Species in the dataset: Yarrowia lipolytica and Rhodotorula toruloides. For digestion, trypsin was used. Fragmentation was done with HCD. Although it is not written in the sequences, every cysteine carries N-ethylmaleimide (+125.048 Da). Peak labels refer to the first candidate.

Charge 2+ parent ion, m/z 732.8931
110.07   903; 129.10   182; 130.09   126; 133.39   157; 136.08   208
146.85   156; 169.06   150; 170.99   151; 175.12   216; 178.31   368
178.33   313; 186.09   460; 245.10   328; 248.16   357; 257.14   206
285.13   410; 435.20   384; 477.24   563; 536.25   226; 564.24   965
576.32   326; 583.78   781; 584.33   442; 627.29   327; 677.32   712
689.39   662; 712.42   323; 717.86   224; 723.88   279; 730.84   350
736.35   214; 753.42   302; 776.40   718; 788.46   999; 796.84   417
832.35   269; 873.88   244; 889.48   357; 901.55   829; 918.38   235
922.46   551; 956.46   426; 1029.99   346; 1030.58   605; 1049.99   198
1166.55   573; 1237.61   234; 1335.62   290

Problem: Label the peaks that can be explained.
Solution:
175.12	y1 +R
477.24	y5
689.39	y7 +LV
788.46	y8 +V
901.55	y9 +I
1030.58	y10 +E
584.33	y11++ +H
435.20	b4
564.24	b5 +E
677.32	b6 +I
776.40	b7 +V
889.48	b8 +L
536.25	a5
723.88	prec-H2O++
110.07	H immonium

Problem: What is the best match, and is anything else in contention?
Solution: [Gln->pyro-Glu]-QSVHEIVLVGGSTR - confident, 99%

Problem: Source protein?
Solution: Heat shock protein 70 family (AAT19DRAFT_9983, A0A2T0A1H5, Rhodotorula toruloides), residues 328 to 341 (shared; other genes: 3).

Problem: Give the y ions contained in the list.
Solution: y1, y5, y7, y8, y9, y10 and y11.